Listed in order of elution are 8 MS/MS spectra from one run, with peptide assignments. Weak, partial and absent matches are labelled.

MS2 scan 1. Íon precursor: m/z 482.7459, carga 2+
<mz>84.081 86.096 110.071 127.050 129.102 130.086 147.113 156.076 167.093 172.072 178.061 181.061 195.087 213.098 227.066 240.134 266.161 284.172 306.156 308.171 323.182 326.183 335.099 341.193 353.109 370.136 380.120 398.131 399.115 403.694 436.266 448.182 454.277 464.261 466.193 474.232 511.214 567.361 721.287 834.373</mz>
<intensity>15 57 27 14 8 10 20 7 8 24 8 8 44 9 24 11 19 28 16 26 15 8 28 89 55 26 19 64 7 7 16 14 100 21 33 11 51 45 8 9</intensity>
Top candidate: ED[Dehydrated]GNILGHK (55%) / E[Dehydrated]DGNILGHK (35%)
Fragment ions under the best match:
84.08 → imm K-NH3
86.10 → imm L/I
110.07 → imm H
129.10 → y1-H2O
130.09 → y1-NH3
147.11 → y1
167.09 → GH-CO internal
172.07 → GN internal
195.09 → GH internal
227.07 → b2
266.16 → y2-H2O
284.17 → y2
308.17 → LGH internal
323.18 → y3-H2O
341.19 → y3
370.14 → a4
380.12 → b4-H2O
398.13 → b4
436.27 → y4-H2O
454.28 → y4
474.23 → parent-NH3^2
511.21 → b5
567.36 → y5

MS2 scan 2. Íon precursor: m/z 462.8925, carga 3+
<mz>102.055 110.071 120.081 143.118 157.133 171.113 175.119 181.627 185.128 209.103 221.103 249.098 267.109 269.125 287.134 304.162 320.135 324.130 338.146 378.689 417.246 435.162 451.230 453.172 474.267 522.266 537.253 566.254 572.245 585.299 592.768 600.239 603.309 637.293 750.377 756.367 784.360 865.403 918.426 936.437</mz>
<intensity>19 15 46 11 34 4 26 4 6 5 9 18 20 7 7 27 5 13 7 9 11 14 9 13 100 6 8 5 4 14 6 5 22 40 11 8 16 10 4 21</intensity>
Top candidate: AIEHADFEGIER (99%)
Error: -1.3 ppm
Bonds covered: 10 of 11
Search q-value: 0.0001
Fragment ions:
102.06 → imm E
110.07 → imm H
120.08 → imm F
143.12 → GI-CO internal
157.13 → a2
171.11 → GI internal
175.12 → y1
185.13 → b2
209.10 → HA internal
249.10 → EH-H2O internal
267.11 → EH internal
287.13 → y2-NH3
304.16 → y2
320.14 → EHA-H2O internal
324.13 → HAD internal
338.15 → EHA internal
417.25 → y3
451.23 → b4
453.17 → EHAD internal
474.27 → y4
522.27 → b5
537.25 → y9^2
585.30 → y5-H2O
592.77 → y10-H2O^2
603.31 → y5
637.29 → b6
750.38 → y6
756.37 → a7
784.36 → b7
865.40 → y7
918.43 → y8-H2O
936.44 → y8

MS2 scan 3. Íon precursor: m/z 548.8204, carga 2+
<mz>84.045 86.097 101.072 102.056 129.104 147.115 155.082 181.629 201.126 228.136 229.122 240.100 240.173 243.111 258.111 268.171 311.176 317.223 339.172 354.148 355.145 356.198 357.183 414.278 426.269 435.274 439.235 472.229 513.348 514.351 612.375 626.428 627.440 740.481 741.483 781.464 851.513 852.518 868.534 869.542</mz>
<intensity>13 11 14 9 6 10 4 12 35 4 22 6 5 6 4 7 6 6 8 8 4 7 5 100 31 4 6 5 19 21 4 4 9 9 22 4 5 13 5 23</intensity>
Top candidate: VEQNIVPGIK (99%)
Error: -2.3 ppm
Bonds covered: 7 of 9
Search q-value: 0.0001
Fragment ions:
84.05 → imm E-H2O
86.10 → imm L/I
101.07 → imm Q
102.06 → imm E
129.10 → y1-H2O
147.12 → y1
155.08 → PG internal
201.13 → a2
228.14 → NI internal
229.12 → b2
240.10 → EQ-H2O internal
243.11 → QN internal
258.11 → EQ internal
268.17 → PGI internal
317.22 → y3
339.17 → b3-H2O
356.20 → QNI internal
357.18 → b3
414.28 → y4
513.35 → y5
626.43 → y6
740.48 → y7
851.51 → y8-NH3
868.53 → y8

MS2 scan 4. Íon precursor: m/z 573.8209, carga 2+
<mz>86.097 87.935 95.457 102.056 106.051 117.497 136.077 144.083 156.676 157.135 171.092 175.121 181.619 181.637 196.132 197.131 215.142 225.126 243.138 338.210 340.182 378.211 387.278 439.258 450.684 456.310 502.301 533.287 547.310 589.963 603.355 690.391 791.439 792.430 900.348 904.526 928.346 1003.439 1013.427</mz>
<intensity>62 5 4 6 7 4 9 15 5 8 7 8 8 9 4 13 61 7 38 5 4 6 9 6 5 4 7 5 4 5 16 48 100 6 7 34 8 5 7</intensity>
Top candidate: ELITSTDVIR (99%)
Error: -1.7 ppm
Bonds covered: 7 of 9
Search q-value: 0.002
Fragment ions:
86.10 → imm L/I
102.06 → a1
175.12 → y1
215.14 → a2
225.13 → b2-H2O
243.14 → b2
338.21 → b3-H2O
387.28 → y3
439.26 → b4-H2O
502.30 → y4
603.36 → y5
690.39 → y6
791.44 → y7
904.53 → y8

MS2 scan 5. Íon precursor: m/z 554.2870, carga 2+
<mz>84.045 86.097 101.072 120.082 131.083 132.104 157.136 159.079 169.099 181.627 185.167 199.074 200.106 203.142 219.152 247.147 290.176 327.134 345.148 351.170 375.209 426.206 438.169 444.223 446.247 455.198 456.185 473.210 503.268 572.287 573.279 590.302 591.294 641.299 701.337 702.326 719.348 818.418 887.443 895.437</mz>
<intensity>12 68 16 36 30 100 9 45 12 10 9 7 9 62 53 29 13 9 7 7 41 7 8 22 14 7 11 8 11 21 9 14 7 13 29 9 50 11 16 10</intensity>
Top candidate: FVQAGSEVSAL (99%)
Error: -1.2 ppm
Bonds covered: 9 of 10
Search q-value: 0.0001
Fragment ions:
84.05 → imm E-H2O
86.10 → imm L/I
101.07 → imm Q
120.08 → imm F
131.08 → SA-CO internal
132.10 → y1
159.08 → SA internal
200.11 → QA internal
203.14 → y2
219.15 → a2
247.15 → b2
290.18 → y3
345.15 → AGSE internal
375.21 → b3
446.25 → b4
503.27 → b5
572.29 → b6-H2O
573.28 → b6-NH3
590.30 → b6
701.34 → b7-H2O
702.33 → b7-NH3
719.35 → b7
818.42 → b8
887.44 → b9-H2O

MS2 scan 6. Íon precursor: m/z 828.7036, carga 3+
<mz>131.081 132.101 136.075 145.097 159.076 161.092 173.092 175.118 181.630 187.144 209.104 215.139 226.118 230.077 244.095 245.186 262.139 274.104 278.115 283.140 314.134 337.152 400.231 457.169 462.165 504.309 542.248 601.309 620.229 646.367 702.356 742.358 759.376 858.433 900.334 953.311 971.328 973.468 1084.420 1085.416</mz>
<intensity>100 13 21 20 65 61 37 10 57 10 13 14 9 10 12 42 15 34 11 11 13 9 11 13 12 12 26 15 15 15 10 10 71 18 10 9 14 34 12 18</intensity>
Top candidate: SGEEEEM[Oxidation]YLPDTIDVGTSNPQR via the M+1 peak (90%)
Bonds covered: 10 of 21
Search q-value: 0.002
Fragment ions:
136.08 → imm Y
175.12 → y1
274.10 → b3
314.13 → PDT internal
400.23 → y3
542.25 → PDTID internal
601.31 → y5
702.36 → y6
742.36 → y7-NH3
759.38 → y7
858.43 → y8
953.31 → b8-H2O
971.33 → b8
973.47 → y9
1084.42 → b9
1085.42 → b9 isotope

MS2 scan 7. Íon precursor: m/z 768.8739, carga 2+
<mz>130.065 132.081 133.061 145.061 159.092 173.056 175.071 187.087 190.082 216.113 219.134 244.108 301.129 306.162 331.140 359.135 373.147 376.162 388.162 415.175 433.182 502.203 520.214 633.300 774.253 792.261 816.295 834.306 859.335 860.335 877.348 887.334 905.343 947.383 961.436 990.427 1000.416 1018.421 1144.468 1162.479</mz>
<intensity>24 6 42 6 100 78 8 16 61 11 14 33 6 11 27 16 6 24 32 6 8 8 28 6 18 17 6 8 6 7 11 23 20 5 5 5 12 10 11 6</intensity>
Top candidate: WFAGNLASGGAAGASSL (60%)
Fragment ions:
159.09 → imm W
219.13 → y2
306.16 → y3
961.44 → b10

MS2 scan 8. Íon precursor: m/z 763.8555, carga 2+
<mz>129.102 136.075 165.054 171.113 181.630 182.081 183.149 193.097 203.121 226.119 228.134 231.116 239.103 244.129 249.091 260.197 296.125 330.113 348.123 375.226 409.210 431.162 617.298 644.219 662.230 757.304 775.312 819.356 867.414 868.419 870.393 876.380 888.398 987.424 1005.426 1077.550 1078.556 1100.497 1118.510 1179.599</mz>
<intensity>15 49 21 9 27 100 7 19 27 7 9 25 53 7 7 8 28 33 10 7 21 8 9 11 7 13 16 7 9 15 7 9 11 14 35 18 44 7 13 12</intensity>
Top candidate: MVLSGEGSDEILGGY (99%)
Error: -0.4 ppm
Bonds covered: 8 of 14
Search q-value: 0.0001
Fragment ions:
136.08 → imm Y
171.11 → LG internal
182.08 → y1
203.12 → a2
228.13 → LGG internal
231.12 → b2
239.10 → y2
296.13 → y3
409.21 → y4
617.30 → b6
876.38 → b9
987.42 → b10-H2O
1005.43 → b10
1100.50 → b11-H2O
1118.51 → b11

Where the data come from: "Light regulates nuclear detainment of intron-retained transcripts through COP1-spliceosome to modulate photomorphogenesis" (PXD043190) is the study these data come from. The biological source of the sample is Arabidopsis thaliana. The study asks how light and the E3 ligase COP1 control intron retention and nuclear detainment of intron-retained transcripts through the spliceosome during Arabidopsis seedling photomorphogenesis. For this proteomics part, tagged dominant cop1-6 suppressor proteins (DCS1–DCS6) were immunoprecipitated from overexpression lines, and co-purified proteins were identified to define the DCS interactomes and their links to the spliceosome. Conditions of this sample: genotype: DCS1 overexpression (YFP tag); treatment: immunoprecipitation bait DCS1 (YFP tag). Digested with trypsin. These are HCD spectra acquired on Orbitrap Fusion.